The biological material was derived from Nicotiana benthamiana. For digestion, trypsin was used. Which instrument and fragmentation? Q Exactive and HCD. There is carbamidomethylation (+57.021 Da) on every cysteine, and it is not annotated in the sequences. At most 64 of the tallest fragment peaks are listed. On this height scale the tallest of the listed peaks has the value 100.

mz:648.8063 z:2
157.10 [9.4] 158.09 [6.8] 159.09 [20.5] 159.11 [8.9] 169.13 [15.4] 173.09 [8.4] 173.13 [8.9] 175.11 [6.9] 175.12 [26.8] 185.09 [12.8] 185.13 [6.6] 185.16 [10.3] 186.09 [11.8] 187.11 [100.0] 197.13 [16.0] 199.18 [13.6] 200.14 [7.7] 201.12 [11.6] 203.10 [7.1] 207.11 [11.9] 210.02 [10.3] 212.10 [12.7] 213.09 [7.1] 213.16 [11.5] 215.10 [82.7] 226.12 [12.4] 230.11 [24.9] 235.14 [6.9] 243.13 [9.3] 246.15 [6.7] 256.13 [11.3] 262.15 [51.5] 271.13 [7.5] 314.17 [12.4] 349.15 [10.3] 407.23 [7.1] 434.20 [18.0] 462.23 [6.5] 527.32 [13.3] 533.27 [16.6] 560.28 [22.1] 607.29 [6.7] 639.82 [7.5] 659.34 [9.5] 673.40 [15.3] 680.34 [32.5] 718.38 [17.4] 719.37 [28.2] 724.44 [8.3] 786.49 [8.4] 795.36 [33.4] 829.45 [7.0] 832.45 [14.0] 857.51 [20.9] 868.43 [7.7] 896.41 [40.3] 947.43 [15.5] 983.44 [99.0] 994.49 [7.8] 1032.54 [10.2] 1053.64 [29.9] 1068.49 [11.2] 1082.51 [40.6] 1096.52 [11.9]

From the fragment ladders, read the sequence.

With a charge of 2+, the precursor at m/z 648.8063 amounts to 1295.598 Da as a neutral molecule.

y series, read from the C-terminus, beginning at water plus a proton (19.018):
y1 175.12: +156.10 = R
y2 262.15: +87.03 = S
y4 434.20: +172.05 = possibly D + G
y5 533.27: +99.07 = V
y6 680.34: +147.07 = F
y7 795.36: +115.02 = D
y8 896.41: +101.05 = T
y9 983.44: +87.03 = S
y10 1082.51: +99.07 = V
From the last y ion to the whole peptide (MH+): 214.10 = possibly D + V

We read the b series from the N-terminus, starting from a proton (1.007):
b2 215.10: +214.09 = possibly D + V
b3 314.17: +99.07 = V

Together the steps give [214.09]VSTDFV[172.05]SR, with each open stretch written as its mass.

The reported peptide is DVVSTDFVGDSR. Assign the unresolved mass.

Gap 214.09 -> DV (214.095)
Gap 172.05 -> GD (172.048)
The peptide's calculated mass is 1295.599 Da.

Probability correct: 0.99
Marked peaks:
a2	187.11
y9	983.44
b2	215.10
y2	262.15
y10	1082.51
y8	896.41
y7	795.36
y6	680.34
y1	175.12
y4	434.20
y5	533.27
b3	314.17
VG internal	157.10
y1-NH3	158.09